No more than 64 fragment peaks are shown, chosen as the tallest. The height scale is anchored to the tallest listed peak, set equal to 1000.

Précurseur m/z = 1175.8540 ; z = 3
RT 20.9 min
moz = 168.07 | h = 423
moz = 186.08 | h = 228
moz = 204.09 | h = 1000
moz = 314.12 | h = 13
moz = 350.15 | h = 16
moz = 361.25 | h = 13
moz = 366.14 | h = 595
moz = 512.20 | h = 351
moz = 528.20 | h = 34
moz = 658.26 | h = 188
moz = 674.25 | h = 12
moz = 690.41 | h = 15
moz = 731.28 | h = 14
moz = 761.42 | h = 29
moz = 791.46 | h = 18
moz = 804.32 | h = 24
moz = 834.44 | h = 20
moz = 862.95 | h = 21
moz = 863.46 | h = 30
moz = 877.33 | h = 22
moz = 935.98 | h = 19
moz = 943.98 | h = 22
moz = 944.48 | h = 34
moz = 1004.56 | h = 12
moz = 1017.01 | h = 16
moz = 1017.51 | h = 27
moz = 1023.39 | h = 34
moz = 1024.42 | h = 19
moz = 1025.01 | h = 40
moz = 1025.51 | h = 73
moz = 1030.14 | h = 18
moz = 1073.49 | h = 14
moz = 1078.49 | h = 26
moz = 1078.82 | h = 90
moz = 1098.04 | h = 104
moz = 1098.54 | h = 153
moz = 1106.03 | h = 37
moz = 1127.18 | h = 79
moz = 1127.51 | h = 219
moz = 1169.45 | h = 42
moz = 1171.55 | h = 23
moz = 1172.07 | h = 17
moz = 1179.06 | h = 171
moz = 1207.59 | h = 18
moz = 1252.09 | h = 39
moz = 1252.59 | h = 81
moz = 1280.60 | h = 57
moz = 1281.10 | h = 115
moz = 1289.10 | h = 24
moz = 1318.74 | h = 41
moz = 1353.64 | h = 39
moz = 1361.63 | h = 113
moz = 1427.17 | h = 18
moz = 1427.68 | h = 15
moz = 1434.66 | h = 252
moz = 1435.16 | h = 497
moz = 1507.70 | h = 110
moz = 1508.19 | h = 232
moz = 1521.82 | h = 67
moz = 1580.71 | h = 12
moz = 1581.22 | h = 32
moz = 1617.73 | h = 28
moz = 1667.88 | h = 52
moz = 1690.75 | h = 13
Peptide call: KWNVTSLETLK carrying about 2206 Da of N-glycan of unsettled composition, taking the precursor as the M+1 isotope peak [probable]
Observed mass: 3524.540 Da
Ions assigned: 168.07 = HexNAc-2H2O; 186.08 = HexNAc-H2O; 204.09 = HexNAc; 361.25 = y3; 366.14 = HexHexNAc; 512.20 = HexHexNAcFuc; 528.20 = Hex2HexNAc; 690.41 = y6; 761.42 = Y1^2; 791.46 = y7; 834.44 = Y1+Fuc^2; 862.95 = Y2^2; 863.46 = Y2^2 isotope; 935.98 = Y2+Fuc^2; 943.98 = Y3^2; 944.48 = Y3^2 isotope; 1004.56 = y9; 1025.01 = Y4^2; 1106.03 = Y5^2; 1318.74 = Y0; 1521.82 = Y1; 1667.88 = Y1+Fuc

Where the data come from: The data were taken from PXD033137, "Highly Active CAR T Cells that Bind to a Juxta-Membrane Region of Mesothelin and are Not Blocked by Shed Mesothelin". Organism of origin: Homo sapiens. Conditions of this sample: extract: anti-MSLN affinity-purified shed MSLN, trypsin digest; fraction: pooled fractions. Digested with trypsin. Measurements were performed with Orbitrap Fusion as the instrument.